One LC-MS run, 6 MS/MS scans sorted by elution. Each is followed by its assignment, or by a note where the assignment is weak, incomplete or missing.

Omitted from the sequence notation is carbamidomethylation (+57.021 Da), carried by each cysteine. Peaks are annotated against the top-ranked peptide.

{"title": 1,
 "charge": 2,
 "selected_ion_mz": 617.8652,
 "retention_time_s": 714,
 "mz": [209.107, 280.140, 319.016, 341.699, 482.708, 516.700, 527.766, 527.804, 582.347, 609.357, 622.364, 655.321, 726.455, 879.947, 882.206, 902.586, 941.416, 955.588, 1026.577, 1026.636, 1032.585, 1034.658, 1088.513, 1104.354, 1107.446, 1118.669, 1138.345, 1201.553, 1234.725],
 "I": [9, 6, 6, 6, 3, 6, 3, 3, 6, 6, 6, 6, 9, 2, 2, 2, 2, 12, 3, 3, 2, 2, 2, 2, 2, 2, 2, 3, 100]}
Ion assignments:
- 726.455: y(6)
- 955.588: y(8)
- 1026.636: y(9)
- 582.347: y(10)++
- 209.107: b(2)
- 280.140: b(3)
- 622.364: b(6)
- 609.357: precursor-NH3++
- 1234.725: precursor
Candidate peptides:
#1 AHATKLPVELR 0.99

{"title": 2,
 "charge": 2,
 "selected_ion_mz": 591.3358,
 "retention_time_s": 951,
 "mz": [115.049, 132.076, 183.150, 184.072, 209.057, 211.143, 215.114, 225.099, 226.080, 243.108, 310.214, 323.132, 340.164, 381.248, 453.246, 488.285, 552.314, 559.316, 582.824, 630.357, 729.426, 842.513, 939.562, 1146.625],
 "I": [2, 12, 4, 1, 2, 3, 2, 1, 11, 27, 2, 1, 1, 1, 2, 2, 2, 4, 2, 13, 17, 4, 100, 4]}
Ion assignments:
- 488.285: y(4)
- 559.316: y(5)
- 630.357: y(6)
- 729.426: y(7)
- 842.513: y(8)
- 939.562: y(9)
- 243.108: b(2)
- 340.164: b(3)
- 453.246: b(4)
- 552.314: b(5)
- 225.099: b(2)-H2O
- 226.080: b(2)-NH3
- 323.132: b(3)-NH3
- 215.114: a(2)
- 582.824: precursor-NH3++
- 183.150: PI-CO internal
- 211.143: PI internal
- 310.214: PIV internal
- 381.248: PIVA internal
Candidate peptides:
#1 NQPIVAAEIAR 0.99

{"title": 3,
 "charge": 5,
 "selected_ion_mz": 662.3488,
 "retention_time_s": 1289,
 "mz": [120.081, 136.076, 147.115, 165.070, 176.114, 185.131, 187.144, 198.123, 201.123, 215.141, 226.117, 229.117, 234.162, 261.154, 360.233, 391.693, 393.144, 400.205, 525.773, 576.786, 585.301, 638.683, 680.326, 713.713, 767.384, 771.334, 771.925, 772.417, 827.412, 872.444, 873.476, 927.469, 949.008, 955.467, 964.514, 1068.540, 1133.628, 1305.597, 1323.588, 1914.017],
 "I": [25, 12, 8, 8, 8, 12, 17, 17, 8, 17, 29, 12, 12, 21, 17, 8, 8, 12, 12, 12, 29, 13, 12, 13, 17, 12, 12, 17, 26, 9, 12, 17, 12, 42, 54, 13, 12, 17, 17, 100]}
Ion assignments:
- 147.115: y(1)
- 767.384: y(13)++
- 873.476: y(15)++
- 1914.017: y(17)
- 638.683: y(17)+++
- 713.713: y(19)+++
- 185.131: b(2)
- 827.412: b(7)
- 955.467: b(8)
- 1068.540: b(9)
- 585.301: b(10)++
- 949.008: y(17)-NH3++
- 525.773: b(9)-H2O++
- 576.786: b(10)-NH3++
- 927.469: a(8)
- 187.144: IT-CO internal
- 198.123: PQ-CO internal
- 201.123: VE-CO internal
- 215.141: IT internal
- 226.117: PQ internal
- 229.117: VE internal
- 393.144: DNY internal
- 136.076: immonium Y
Candidate peptides:
#1 ALLHDNYQITPQPAIVELDRHTHGAELQK 0.90

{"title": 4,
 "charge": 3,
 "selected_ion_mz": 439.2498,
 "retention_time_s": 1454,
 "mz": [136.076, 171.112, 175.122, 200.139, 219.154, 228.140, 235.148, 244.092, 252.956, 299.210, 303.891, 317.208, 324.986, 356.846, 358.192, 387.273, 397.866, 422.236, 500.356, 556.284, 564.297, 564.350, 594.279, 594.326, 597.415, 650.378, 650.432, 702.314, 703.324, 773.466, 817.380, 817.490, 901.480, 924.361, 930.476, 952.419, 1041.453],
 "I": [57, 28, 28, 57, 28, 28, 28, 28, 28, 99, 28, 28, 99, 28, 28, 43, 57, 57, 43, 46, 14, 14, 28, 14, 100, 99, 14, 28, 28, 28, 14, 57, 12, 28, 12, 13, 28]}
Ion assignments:
- 175.122: y(1)
- 387.273: y(3)
- 500.356: y(4)
- 597.415: y(5)
- 299.210: y(5)++
- 817.490: y(7)
- 556.284: b(6)
- 702.314: b(7)-NH3
- 136.076: immonium Y
Candidate peptides:
#1 AANEIGYPLIVR 0.90

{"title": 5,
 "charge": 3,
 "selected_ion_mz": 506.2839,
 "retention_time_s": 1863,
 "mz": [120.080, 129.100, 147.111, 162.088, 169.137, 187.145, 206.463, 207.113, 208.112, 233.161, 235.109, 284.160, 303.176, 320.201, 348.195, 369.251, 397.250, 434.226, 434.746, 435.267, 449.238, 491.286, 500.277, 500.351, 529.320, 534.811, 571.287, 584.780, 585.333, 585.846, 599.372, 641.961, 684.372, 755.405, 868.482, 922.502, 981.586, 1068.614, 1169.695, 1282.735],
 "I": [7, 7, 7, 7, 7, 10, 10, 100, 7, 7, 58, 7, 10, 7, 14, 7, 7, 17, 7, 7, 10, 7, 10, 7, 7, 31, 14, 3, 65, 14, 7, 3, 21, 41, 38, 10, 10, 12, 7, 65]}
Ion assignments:
- 147.111: y(1)
- 434.226: y(4)
- 571.287: y(5)
- 684.372: y(6)
- 755.405: y(7)
- 868.482: y(8)
- 434.746: y(8)++
- 981.586: y(9)
- 491.286: y(9)++
- 1068.614: y(10)
- 534.811: y(10)++
- 585.333: y(11)++
- 1282.735: y(12)
- 235.109: b(2)
- 348.195: b(3)
- 449.238: b(4)
- 207.113: a(2)
- 320.201: a(3)
- 500.277: precursor-H2O+++
- 120.080: immonium F
Candidate peptides:
#1 SFLTSLIALHASEK 0.99

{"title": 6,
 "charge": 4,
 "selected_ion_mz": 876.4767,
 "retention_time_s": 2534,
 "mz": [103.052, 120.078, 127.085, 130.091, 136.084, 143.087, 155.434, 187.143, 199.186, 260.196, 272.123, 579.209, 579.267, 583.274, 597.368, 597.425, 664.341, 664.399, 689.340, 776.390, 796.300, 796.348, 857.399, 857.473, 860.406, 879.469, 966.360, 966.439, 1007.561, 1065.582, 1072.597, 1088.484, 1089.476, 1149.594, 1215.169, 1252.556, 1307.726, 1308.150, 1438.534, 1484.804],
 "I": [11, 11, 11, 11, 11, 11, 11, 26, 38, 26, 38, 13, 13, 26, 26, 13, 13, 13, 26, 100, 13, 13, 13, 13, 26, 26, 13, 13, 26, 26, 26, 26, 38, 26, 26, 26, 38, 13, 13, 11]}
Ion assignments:
- 776.390: y(7)
- 272.123: b(3)
- 597.368: b(6)
- 1215.169: b(24)++
- 1307.726: b(26)++
Candidate peptides:
#1 AAEVLLDNNAKEVIAIVTHGILSGNAISNINNSK 0.60
#2 none of these 0.40

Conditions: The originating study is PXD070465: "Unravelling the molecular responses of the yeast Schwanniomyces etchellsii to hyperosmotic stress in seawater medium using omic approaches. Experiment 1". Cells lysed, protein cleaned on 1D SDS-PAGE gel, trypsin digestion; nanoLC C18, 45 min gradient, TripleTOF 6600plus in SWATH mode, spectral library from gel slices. Experimental condition: organism: Schwanniomyces etchellsii; strain: CECT 11406; material: yeast cells. Peptides were produced with trypsin as the protease. Spectra were acquired on TripleTOF 6600+.